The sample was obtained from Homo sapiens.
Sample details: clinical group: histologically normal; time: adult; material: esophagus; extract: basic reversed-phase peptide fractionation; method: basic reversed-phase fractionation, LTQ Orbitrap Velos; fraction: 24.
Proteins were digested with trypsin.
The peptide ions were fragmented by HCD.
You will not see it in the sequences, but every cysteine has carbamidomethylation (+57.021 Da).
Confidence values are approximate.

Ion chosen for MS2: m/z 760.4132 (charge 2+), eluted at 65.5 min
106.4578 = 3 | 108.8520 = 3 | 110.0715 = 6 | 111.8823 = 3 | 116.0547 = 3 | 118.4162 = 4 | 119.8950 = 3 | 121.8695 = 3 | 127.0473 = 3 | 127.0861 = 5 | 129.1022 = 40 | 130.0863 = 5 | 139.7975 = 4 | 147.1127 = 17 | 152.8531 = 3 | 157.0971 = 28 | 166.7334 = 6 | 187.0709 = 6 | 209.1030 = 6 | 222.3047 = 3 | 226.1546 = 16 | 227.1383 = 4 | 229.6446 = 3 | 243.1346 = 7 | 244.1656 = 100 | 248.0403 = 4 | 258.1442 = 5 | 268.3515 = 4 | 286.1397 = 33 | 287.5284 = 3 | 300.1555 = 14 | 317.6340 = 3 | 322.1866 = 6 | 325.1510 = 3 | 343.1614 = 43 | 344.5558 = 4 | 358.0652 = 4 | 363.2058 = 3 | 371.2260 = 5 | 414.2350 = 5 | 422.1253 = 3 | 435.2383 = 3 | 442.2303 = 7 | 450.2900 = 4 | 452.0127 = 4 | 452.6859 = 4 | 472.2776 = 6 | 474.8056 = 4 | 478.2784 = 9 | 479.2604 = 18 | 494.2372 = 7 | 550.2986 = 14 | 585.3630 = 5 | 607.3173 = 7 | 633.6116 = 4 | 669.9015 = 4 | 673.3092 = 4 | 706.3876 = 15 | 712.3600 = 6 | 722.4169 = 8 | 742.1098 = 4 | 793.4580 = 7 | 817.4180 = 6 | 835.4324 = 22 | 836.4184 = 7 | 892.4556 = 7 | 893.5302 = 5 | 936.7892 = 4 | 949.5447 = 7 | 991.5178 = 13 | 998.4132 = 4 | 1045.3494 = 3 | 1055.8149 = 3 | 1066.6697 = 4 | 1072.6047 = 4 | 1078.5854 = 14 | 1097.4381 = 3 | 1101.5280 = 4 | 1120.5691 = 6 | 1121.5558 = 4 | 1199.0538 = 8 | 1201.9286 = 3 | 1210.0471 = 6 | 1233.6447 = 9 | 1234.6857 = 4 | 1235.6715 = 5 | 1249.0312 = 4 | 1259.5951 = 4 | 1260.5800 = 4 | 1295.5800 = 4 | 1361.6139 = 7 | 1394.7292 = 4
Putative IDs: {"[Carbamyl]-LEGVEGVAHIIDPK": "very high"}
Calculated monoisotopic mass: 1518.8042 Da
Mass error: +5.0 ppm
Protein: Cytoplasmic dynein 1 heavy chain 1 (DYNC1H1, Q14204)
Location: 2244-2257
Precursor neutral mass: 1518.812 Da
Residues the ladder does not order: G6-V7, I11-D12
Peaks accounted for: 110.0715 [imm. H], 129.1022 [a1], 130.0863 [y1-NH3], 147.1127 [y1], 157.0971 [b1], 187.0709 [EG internal], 209.1030 [AH internal], 226.1546 [y2-H2O], 227.1383 [y2-NH3], 244.1656 [y2], 258.1442 [a2], 286.1397 [b2], 322.1866 [AHI internal], 325.1510 [b3-H2O], 343.1614 [b3], 414.2350 [a4], 442.2303 [b4], 472.2776 [y4], 479.2604 [HIID internal], 585.3630 [y5], 722.4169 [y6], 793.4580 [y7], 949.5447 [y9], 1078.5854 [y10], 1234.6857 [y12]